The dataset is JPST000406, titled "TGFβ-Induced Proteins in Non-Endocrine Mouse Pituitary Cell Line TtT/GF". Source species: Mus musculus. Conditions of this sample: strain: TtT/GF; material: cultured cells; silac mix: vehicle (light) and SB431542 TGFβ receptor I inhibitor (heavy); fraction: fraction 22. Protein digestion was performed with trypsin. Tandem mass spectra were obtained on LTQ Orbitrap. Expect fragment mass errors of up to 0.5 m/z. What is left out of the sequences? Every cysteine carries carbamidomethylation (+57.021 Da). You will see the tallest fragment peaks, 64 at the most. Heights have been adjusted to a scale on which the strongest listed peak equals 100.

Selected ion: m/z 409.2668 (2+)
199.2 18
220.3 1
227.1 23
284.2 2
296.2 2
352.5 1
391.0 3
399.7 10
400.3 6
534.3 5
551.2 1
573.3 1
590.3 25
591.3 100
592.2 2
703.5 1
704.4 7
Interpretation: ILGPGLNK[Label:13C(6)] (confidence 99%)
PTMs: a heavy SILAC label on K8; Formula: C31[13C]6H66N10O10; Theoretical neutral mass: 816.5165 Da; Share of listed intensity explained: 79%; Bonds covered: 4 of 7; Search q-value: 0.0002; From protein: Large ribosomal subunit protein uL1 (Rpl10a, P53026); Residues: 123-130; Organism: Mus musculus
Explained peaks:
199.2,a(2)
227.1,b(2)
284.2,b(3)
400.3,precursor-18^2
534.3,y(5)
551.2,b(6)
591.3,y(6)
592.2,y(6) isotope
704.4,y(7)